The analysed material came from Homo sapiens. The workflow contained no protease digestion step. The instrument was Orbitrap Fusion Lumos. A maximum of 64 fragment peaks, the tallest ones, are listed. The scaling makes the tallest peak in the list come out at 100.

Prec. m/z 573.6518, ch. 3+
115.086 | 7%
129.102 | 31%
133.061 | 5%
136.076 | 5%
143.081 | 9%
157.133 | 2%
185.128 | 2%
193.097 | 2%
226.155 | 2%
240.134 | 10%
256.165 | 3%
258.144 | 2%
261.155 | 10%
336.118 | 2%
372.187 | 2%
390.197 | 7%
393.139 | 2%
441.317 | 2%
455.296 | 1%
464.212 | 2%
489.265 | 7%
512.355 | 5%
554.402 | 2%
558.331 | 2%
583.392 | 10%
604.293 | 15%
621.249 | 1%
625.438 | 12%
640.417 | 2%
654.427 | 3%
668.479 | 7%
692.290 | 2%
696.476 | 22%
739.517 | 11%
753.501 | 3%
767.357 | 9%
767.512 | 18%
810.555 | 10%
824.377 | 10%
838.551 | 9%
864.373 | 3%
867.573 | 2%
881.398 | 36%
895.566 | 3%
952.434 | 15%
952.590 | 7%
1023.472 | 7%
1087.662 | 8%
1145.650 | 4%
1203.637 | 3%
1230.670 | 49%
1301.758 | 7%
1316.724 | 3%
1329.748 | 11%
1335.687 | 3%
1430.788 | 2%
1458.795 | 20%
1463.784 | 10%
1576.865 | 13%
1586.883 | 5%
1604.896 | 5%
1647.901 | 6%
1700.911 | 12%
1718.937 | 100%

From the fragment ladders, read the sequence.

Precursor record: m/z 573.6518 | charge 3+ | neutral mass 1717.934 Da.

In the y series, reading runs from the C-terminus and begins at water plus a proton (19.018):
y1 133.061: +114.043 = N
y2 261.155: +128.094 = K
y3 390.197: +129.042 = E
y4 489.265: +99.068 = V
y5 604.293: +115.028 = D
y6 767.357: +163.064 = Y
y7 824.377: +57.020 = G
y8 881.398: +57.021 = G
y9 952.434: +71.036 = A
y10 1023.472: +71.038 = A
y 1335.687: +312.215 = a gap consistent with R + R
y 1463.784: +128.097 = K
y 1576.865: +113.081 = L/I
y 1647.901: +71.036 = A
Step from the final y ion to the whole peptide (MH+): 71.04 = A

b ions: N-terminus first, starting mass one proton (1.007):
b2 143.081: +142.074 = a gap consistent with A + A
b3 256.165: +113.084 = L/I
b5 512.355: +256.190 = a gap consistent with K + K
b6 583.392: +71.037 = A
b7 696.476: +113.084 = L/I
b8 767.512: +71.036 = A
b9 838.551: +71.039 = A
b10 895.566: +57.015 = G
b11 952.590: +57.024 = G
b 1329.748: +377.158 = an unassigned stretch
b 1458.795: +129.047 = E
b 1586.883: +128.088 = K
Beyond the last b ion, up to the whole peptide (MH+, less water): 114.05 = N

The complement of y 1335.687 lies 128.09 from b 512.355: K

matched_peptide = AALKKALAAGGYDVEKN; calculated_mass = 1717.936 Da. The masses do not tell L from I, so that choice is not read from the ladders.

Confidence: firm, 99%
Peak assignments: y1 (133.061); y2 (261.155); y3 (390.197); y4 (489.265); y5 (604.293); y6 (767.357); y7 (824.377); y8 (881.398); y9 (952.434); y10 (1023.472); y13 (1335.687); y14 (1463.784); y15 (1576.865); y16 (1647.901); b2 (143.081); b3 (256.165); b5 (512.355); b6 (583.392); b7 (696.476); b8 (767.512); b9 (838.551); b10 (895.566); b11 (952.590); b12(2+) (558.331); b14 (1329.748); b15 (1458.795); b16 (1586.883); y3-H2O (372.187); y8-NH3 (864.373); a2 (115.086); a7 (668.479); a8 (739.517); a9 (810.555); a10 (867.573); a14 (1301.758); a15 (1430.788); p (1718.937); internal AL-CO (157.133); internal AL (185.128); internal EK-H2O (240.134); internal EK (258.144); internal GYD (336.118); internal GGYD (393.139); internal ALKK (441.317); imm. Y (136.076)